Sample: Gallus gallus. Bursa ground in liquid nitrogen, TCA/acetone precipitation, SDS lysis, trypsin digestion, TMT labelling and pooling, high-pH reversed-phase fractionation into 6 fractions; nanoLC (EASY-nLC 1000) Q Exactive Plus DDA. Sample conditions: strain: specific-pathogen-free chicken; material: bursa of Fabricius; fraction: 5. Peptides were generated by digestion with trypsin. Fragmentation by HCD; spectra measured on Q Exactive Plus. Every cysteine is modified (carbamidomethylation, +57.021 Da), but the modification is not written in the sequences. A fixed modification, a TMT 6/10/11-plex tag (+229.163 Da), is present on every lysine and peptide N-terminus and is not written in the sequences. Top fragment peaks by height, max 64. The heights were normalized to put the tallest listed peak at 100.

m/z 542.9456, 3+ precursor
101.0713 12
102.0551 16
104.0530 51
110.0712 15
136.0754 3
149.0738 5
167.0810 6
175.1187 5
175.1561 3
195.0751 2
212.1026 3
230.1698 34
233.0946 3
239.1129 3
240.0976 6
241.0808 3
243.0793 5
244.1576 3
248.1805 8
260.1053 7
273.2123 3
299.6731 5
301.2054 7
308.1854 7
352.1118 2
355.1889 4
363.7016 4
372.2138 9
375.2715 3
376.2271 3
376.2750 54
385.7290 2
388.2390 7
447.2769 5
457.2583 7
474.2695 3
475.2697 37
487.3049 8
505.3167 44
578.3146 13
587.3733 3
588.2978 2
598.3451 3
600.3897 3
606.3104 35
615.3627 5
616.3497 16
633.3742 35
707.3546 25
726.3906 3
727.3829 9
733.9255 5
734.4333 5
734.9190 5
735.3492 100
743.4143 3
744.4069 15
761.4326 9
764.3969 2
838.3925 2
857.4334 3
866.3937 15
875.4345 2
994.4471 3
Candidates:
1. ASSMEMQQEK | secure, 99%
Modified residues: only the fixed ones | Chemical formula: C61[13C]8H117N15[15N]2O23S2 | Theoretical neutral mass: 1625.8159 Da | Share of listed intensity explained: 81% | Bonds covered: 9 of 9 | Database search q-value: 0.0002 | Precursor neutral mass: 1625.815 Da | Order not shown by the fragments: none
Peak identities:
b5	735.35
y1	376.28
imm(M)	104.05
y2	505.32
b3	475.27
b4	606.31
y3	633.37
cleaved tag	230.17
a5	707.35
y3-NH3	616.35
imm(E)	102.06
y4-NH3	744.41
b6	866.39
a4	578.31
imm(Q)	101.07
y4-H2O 2+	372.21
y4	761.43
y2-H2O	487.30
y3-H2O 2+	308.19
b1	301.21
internal MQ	260.11
b3-H2O	457.26
b2	388.24
a3	447.28
y3-H2O	615.36
y2-H2O 2+	244.16
b7	994.45
y4-H2O	743.41
a1	273.21
b4-H2O	588.30
a6	838.39